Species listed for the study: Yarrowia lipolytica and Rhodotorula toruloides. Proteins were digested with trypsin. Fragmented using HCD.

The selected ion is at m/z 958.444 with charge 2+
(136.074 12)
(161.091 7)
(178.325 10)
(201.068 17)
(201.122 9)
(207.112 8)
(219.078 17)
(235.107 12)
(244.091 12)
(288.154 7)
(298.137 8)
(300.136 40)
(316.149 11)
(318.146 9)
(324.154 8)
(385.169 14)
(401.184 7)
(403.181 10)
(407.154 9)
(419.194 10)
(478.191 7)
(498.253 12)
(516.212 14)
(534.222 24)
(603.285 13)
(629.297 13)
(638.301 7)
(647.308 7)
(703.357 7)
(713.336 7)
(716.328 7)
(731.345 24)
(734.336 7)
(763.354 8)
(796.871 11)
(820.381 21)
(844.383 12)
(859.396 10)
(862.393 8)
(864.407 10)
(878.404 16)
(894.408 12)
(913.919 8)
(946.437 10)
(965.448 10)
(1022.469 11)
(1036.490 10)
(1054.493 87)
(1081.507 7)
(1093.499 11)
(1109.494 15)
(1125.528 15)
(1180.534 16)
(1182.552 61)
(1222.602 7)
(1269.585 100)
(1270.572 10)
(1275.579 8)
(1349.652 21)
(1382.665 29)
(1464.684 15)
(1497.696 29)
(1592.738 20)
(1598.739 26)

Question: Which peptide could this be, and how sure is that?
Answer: MSVTDLSGAPHGPVDQYAA, very strong

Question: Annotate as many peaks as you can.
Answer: 136.074 (immonium Y) | 161.091 (y2) | 201.068 (b2-H2O) | 201.122 (int(VT)) | 207.112 (int(YA-CO)) | 219.078 (b2) | 235.107 (int(YA)) | 244.091 (int(DQ)) | 288.154 (int(SVT)) | 298.137 (int(VTD-H2O)) | 300.136 (b3-H2O) | 316.149 (int(VTD)) | 318.146 (b3) | 324.154 (y3) | 401.184 (b4-H2O) | 403.181 (int(SVTD)) | 407.154 (int(DQY)) | 419.194 (b4) | 478.191 (int(DQYA)) | 516.212 (b5-H2O) | 534.222 (b5) | 603.285 (int(PHGPVD)) | 629.297 (b6-H2O) | 647.308 (b6) | 716.328 (b7-H2O) | 734.336 (b7) | 763.354 (y7) | 796.871 (b16 2+) | 820.381 (y8) | 844.383 (b9-H2O) | 862.393 (b9) | 878.404 (b17 2+) | 913.919 (b18 2+) | 1036.490 (y10-H2O) | 1054.493 (y10) | 1125.528 (y11) | 1182.552 (y12) | 1269.585 (y13) | 1349.652 (b14) | 1382.665 (y14) | 1464.684 (b15) | 1497.696 (y15) | 1592.738 (b16) | 1598.739 (y16)

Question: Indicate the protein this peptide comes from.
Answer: Laccase (AAT19DRAFT_9364, A0A2T0A206, Rhodotorula toruloides), residues 540 to 558; the same sequence is also encoded elsewhere (other genes: 3).